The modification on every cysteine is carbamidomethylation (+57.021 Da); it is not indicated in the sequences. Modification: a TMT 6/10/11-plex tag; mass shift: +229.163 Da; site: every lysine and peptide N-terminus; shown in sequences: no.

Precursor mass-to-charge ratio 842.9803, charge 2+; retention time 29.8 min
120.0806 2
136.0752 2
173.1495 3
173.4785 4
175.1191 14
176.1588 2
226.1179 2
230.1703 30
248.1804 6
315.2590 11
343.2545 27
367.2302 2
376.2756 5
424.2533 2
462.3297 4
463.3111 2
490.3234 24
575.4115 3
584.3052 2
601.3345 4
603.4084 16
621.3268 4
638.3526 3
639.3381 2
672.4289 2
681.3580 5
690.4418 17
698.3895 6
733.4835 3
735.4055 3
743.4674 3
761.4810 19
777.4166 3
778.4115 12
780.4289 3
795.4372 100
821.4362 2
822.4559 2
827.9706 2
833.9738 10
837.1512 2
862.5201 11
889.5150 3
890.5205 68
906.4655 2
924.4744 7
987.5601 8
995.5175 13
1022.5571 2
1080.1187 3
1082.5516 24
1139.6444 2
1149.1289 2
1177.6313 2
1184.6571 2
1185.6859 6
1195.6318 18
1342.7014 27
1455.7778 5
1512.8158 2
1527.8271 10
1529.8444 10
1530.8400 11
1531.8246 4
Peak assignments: y1 = 175.1191; y5 = 601.3345; y6 = 698.3895; y7 = 795.4372; y8 = 924.4744; y9 = 995.5175; y10 = 1082.5516; y11 = 1195.6318; y12 = 1342.7014; b1 = 343.2545; b2 = 490.3234; b3 = 603.4084; b4 = 690.4418; b5 = 761.4810; b6 = 890.5205; y5-NH3 = 584.3052; y6-NH3 = 681.3580; y7-NH3 = 778.4115; y8-H2O = 906.4655; y11-H2O = 1177.6313; b4-H2O = 672.4289; b5-H2O = 743.4674; a1 = 315.2590; a2 = 462.3297; a3 = 575.4115; a5 = 733.4835; a6 = 862.5201; p-H2O 2+ = 833.9738; PPPSLE internal = 621.3268; Imm-F = 120.0806; intact tag = 230.1703
Likeliest peptide: LFLSAEPPPSLER
Chance of being right: 0.99
Next best: -
Mods: only the fixed ones
Precursor error: +3.7 ppm
Matched intensity: 80%
Measured neutral mass: 1683.946 Da
Order not shown by the fragments: P9-E12

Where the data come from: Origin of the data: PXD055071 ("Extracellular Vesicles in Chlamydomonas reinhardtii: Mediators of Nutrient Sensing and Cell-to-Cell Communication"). The sample under study is from Chlamydomonas reinhardtii. Peptides were produced with trypsin as the protease. The instrument was Orbitrap Fusion, and the fragmentation method was HCD.